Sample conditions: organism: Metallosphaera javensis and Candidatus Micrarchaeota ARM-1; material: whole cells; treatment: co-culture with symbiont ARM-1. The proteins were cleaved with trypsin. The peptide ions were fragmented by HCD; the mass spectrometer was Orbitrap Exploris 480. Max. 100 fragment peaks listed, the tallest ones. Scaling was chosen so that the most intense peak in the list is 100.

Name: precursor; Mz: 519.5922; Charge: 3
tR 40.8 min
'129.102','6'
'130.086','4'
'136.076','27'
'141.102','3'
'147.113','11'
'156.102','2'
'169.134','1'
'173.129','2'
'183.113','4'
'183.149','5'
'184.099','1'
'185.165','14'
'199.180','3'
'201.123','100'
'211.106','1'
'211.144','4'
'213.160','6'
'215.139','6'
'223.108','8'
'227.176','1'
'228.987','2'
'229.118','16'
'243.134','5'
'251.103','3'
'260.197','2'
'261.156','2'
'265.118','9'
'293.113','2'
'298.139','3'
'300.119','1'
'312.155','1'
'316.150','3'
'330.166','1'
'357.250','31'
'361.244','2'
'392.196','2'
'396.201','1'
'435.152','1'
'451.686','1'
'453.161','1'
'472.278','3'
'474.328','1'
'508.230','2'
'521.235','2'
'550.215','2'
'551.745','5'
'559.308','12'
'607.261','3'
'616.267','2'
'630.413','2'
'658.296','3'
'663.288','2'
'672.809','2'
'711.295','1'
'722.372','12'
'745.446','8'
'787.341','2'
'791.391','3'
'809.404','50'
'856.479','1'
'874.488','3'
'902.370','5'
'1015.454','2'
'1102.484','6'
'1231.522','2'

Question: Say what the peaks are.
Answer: 147.11 = y1 +K; 261.16 = y3 +GG; 392.20 = y4 +M; 521.24 = y5 +E; 658.30 = y6 +H; 787.34 = y7 +E; 902.37 = y8 +D; 451.69 = y8(2+); 1015.45 = y9 +L; 508.23 = y9(2+); 1102.48 = y10 +S; 551.75 = y10(2+); 1231.52 = y11 +E; 616.27 = y11(2+); 672.81 = y12(2+) +L; 213.16 = b2 +VL; 129.10 = y1-H2O; 130.09 = y1-NH3; 607.26 = y11-H2O(2+); 185.17 = a2

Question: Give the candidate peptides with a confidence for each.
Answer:
* VLLESLDEHEMGGK	99%

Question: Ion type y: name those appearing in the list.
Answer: y1, y3, y4, y5, y6, y7, y8, y9, y10, y11 and y12.

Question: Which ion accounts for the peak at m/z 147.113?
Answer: m/z 147.113, ion y1, the last residue (K), charge 1+.